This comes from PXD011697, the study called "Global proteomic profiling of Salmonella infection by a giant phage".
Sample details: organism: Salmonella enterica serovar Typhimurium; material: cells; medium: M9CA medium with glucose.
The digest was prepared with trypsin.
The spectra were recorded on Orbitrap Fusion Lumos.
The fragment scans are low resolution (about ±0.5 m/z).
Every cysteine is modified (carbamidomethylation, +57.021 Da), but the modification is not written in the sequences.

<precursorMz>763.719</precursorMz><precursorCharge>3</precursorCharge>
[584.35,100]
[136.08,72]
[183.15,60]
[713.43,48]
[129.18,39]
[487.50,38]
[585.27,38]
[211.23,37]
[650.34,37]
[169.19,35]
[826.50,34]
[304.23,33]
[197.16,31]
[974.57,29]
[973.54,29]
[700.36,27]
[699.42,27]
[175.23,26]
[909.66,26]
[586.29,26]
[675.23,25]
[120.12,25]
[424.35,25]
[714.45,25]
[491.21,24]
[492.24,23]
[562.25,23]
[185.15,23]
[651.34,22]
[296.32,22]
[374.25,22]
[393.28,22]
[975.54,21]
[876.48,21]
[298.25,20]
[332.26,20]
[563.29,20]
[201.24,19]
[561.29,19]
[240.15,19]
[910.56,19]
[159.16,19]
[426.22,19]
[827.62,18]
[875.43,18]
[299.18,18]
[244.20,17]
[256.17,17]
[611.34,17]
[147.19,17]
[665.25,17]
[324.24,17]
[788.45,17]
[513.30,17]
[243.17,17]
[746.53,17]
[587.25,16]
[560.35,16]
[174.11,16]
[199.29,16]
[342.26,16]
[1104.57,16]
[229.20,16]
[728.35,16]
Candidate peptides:
1. DDLM(ox)ALLSPAAADYLEPIAQR: leaning
2. DDLM(ox)ALLSPAAADYLEPLAQR: doubtful
Leucine and isoleucine cannot be told apart here.
Interpreted peaks for the first candidate:
[584.35,100] = y(5)
[136.08,72] = imm Y
[183.15,60] = n/a
[713.43,48] = y(6)
[129.18,39] = n/a
[487.50,38] = y(4)
[585.27,38] = y(5) isotope
[211.23,37] = n/a
[650.34,37] = y(12)-H2O++ or b(13)++
[169.19,35] = n/a
[826.50,34] = y(7)
[304.23,33] = n/a
[197.16,31] = n/a
[974.57,29] = n/a
[973.54,29] = y(18)++
[700.36,27] = n/a
[699.42,27] = n/a
[175.23,26] = y(1)
[909.66,26] = n/a
[586.29,26] = n/a
[675.23,25] = n/a
[120.12,25] = n/a
[424.35,25] = n/a
[714.45,25] = y(6) isotope
[491.21,24] = b(4)
[492.24,23] = n/a
[562.25,23] = b(5)
[185.15,23] = n/a
[651.34,22] = n/a
[296.32,22] = n/a
[374.25,22] = y(3)
[393.28,22] = n/a
[975.54,21] = n/a
[876.48,21] = n/a
[298.25,20] = n/a
[332.26,20] = n/a
[563.29,20] = n/a
[201.24,19] = n/a
[561.29,19] = n/a
[240.15,19] = n/a
[910.56,19] = n/a
[159.16,19] = n/a
[426.22,19] = n/a
[827.62,18] = y(7) isotope
[875.43,18] = b(8)
[299.18,18] = n/a
[244.20,17] = y(4)++
[256.17,17] = n/a
[611.34,17] = n/a
[147.19,17] = n/a
[665.25,17] = n/a
[324.24,17] = n/a
[788.45,17] = b(7)
[513.30,17] = b(10)-H2O++
[243.17,17] = n/a
[746.53,17] = n/a
[587.25,16] = n/a
[560.35,16] = n/a
[174.11,16] = n/a
[199.29,16] = n/a
[342.26,16] = n/a
[1104.57,16] = y(9)
[229.20,16] = n/a
[728.35,16] = n/a